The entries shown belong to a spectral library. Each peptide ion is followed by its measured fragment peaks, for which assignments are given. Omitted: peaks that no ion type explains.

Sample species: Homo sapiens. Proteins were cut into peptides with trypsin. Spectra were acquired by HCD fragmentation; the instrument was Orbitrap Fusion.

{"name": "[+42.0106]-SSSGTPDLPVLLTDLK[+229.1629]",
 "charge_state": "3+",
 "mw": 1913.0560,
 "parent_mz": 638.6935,
 "mz_array": [169.134, 197.128, 199.071, 213.087, 217.082, 230.170, 286.103, 310.212, 326.171, 343.124, 361.135, 376.275, 423.296, 462.183, 489.360, 522.293, 564.366, 604.387, 635.376, 656.252, 687.424, 705.435, 769.337, 800.511, 818.518, 931.603, 965.456, 1030.674, 1109.714, 1127.724],
 "intensity_array": [128, 165, 156, 267, 59, 136, 197, 191, 264, 307, 108, 626, 72, 156, 825, 132, 61, 621, 170, 137, 65, 999, 315, 90, 450, 292, 242, 62, 57, 344],
 "ann": ["internal PV-CO", "internal PV", "b2-H2O", "internal PD", "b2", "intact tag", "b3-H2O", "internal LPV", "internal PDL", "b4-H2O", "b4", "y1", "internal LPVL", "b5", "y2", "internal PDLPV", "y8++", "y3", "internal PDLPVL", "b7-H2O", "y4-H2O", "y4", "b8-H2O", "y5-H2O", "y5", "y6", "b10-H2O", "y7", "y8-H2O", "y8"]}
Confidence: very strong, 99%